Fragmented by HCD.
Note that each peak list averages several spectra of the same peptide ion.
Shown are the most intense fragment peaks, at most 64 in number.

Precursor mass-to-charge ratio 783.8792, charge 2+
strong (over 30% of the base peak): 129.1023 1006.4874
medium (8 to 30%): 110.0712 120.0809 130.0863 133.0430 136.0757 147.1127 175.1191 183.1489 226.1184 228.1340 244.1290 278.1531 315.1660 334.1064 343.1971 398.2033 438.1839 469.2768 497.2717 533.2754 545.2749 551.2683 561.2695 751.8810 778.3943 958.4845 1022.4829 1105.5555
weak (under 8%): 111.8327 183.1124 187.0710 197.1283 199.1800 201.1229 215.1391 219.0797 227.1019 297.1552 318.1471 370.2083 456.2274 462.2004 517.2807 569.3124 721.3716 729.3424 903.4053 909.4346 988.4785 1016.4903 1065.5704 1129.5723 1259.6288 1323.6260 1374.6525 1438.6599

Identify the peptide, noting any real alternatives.
KDAM(ox)VPMGGLLC(cam)MK
Confidence in the match: secure, 99%

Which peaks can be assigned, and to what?
  129.1023 y1-H2O
  130.0863 y1-NH3
  133.0430 Imm-C(cam)
  147.1127 y1
  187.0710 int(DA)
  197.1283 int(VP)
  219.0797 int(AM(ox))
  226.1184 b2-H2O
  227.1019 b2-NH3
  228.1340 int(GGL)
  244.1290 b2
  278.1531 y2
  297.1552 b3-H2O
  315.1660 b3
  318.1471 int(AM(ox)V)
  334.1064 int(DAM(ox))
  398.2033 b4-CH4SO
  438.1839 y3
  456.2274 int(PMGGL)
  462.2004 b4
  497.2717 b5-CH4SO
  533.2754 a5
  551.2683 y4
  561.2695 b5
  569.3124 int(PMGGLL)
  721.3716 y6
  751.8810 parent-CH4SO²⁺
  778.3943 y7
  903.4053 b9
  909.4346 y8
  1006.4874 y9
  1016.4903 b10
  1065.5704 b11-CH4SO
  1105.5555 y10
  1129.5723 b11
  1259.6288 y12-CH4SO
  1323.6260 y12
  1374.6525 y13-CH4SO
  1438.6599 y13

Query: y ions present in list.
y1, y2, y3, y4, y6, y7, y8, y9, y10, y12 and y13.

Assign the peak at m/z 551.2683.
m/z 551.2683 is assigned as y4, that is, the last 4 residues (LCMK), charge 1+.

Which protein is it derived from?
Tryptophanase (tnaA, P0A853), residues 270 to 283.